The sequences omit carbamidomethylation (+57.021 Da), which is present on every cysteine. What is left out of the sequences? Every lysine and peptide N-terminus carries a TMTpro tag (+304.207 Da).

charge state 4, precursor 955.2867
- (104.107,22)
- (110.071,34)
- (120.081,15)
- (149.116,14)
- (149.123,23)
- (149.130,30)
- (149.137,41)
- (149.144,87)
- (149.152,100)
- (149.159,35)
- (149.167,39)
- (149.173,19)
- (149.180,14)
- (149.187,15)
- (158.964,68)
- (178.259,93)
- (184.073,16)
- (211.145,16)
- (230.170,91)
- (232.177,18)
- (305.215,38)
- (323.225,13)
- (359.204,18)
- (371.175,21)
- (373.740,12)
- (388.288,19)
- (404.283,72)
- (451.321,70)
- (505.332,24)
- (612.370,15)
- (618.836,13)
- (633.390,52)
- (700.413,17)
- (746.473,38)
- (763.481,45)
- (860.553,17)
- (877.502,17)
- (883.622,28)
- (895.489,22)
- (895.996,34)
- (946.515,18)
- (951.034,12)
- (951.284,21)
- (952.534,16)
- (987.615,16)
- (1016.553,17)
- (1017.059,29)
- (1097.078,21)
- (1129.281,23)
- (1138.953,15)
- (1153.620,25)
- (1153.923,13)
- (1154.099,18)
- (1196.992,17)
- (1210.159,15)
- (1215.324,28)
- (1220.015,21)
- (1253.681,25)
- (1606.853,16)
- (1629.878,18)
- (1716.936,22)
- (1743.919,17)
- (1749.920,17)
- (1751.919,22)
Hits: {"VTQILQSPAFREDLECLIQEQMKK as its M+1 isotope": "70%", "VTQILQ(deam)SPAFREDLECLIQEQMKK": "5%"}
Neutral mass: 3817.118 Da (M+1 peak)
Assignments (first sequence): imm. F 120.081, tag ion 305.215, b1 404.283, y1 451.321, b2 505.332, b3 633.390, y6++ 700.413, b4 746.473, y2 883.622, b13++ 895.489, b13++ isotope 895.996, b6 987.615, b15++ 1016.553, b15++ isotope 1017.059

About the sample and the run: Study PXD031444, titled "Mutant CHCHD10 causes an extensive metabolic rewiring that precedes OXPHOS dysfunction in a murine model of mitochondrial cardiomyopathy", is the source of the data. The sample under study is from Mus musculus. Conditions of this sample: material: heart. Digestion enzyme: trypsin. The instrument in this experiment was Orbitrap Fusion Lumos; ions were fragmented by HCD.